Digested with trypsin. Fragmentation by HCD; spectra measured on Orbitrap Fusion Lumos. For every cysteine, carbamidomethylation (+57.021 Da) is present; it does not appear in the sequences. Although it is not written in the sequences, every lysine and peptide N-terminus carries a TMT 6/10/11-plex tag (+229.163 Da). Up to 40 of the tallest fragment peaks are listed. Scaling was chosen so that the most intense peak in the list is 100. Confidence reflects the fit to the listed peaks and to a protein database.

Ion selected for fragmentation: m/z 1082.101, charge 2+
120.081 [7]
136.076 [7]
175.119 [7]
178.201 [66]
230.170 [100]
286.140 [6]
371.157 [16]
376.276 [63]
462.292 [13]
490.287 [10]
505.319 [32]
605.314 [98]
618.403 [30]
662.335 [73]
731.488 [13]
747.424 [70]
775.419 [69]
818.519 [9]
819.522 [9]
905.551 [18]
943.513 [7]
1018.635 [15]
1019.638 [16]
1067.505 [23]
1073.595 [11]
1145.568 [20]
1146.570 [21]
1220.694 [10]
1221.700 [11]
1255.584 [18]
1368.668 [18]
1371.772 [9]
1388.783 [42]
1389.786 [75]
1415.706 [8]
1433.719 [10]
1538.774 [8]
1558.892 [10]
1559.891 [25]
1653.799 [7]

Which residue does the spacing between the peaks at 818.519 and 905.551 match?
For a gap of 87.032, the match is serine (S), with residue mass 87.032.

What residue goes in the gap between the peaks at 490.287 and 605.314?
Gap 115.027: aspartate (D), residue mass 115.027.

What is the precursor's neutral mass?
From (m/z − 1.00728) × 2 we get 2162.187 Da.

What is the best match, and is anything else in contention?
* PYDGIPASDISSILEK: confident, 99%

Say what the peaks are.
imm(Y) 136.076
cleaved tag 230.170
DGI internal 286.140
PASD internal 371.157
y1 376.276
a2 462.292
b2 490.287
y2 505.319
b3 605.314
y3 618.403
b4 662.335
y4 731.488
a5 747.424
b5 775.419
y5 818.519
y5 isotope 819.522
y6 905.551
b7 943.513
y7 1018.635
y7 isotope 1019.638
prec-NH3^2 1073.595
b9 1145.568
b9 isotope 1146.570
y9 1220.694
y9 isotope 1221.700
y11 1388.783
y13 1558.892

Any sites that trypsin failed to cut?
There are none.